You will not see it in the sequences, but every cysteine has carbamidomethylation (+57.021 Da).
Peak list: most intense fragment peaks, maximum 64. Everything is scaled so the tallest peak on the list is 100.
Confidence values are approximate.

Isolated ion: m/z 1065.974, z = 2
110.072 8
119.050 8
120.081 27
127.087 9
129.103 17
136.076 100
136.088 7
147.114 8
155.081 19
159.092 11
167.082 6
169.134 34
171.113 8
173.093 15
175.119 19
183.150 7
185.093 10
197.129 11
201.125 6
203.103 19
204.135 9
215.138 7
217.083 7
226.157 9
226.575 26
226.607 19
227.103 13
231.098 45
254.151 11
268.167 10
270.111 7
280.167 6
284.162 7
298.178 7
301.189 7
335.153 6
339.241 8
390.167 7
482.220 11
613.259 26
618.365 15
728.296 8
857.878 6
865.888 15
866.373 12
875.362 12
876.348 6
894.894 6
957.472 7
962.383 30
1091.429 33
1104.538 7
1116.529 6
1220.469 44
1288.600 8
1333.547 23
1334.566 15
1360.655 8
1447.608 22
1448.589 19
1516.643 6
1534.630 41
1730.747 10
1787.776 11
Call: TELGPVSNLEESFDMFCR
Probability: 99%
Lower-ranked matches: none in contention
Mods: only the fixed ones
Chemical formula: C91H139N23O32S2
Share of listed intensity explained: 54%
Observed mass: 2129.933 Da
Residues the ladder does not order: T1-E2, P5-V6
Assigned peaks: [(175.119, "y1"), (335.153, "y2"), (482.220, "y3"), (613.259, "y4"), (728.296, "y5"), (875.362, "y6"), (962.383, "y7"), (1091.429, "y8"), (1220.469, "y9"), (1333.547, "y10"), (1447.608, "y11"), (1534.630, "y12"), (1730.747, "y14"), (865.888, "y14++"), (1787.776, "y15"), (231.098, "b2"), (1516.643, "y12-H2O"), (203.103, "a2"), (127.087, "internal-GP-CO"), (155.081, "internal-GP"), (169.134, "internal-PV-CO"), (171.113, "internal-LG"), (197.129, "internal-PV"), (217.083, "internal-ES"), (254.151, "internal-GPV"), (268.167, "internal-LGP"), (284.162, "internal-PVS"), (120.081, "imm F")]

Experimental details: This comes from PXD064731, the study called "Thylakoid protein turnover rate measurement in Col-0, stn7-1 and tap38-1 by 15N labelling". In terms of species, the sample is from Arabidopsis thaliana. Protein cleavage by trypsin. Setup: Orbitrap Exploris 240, HCD.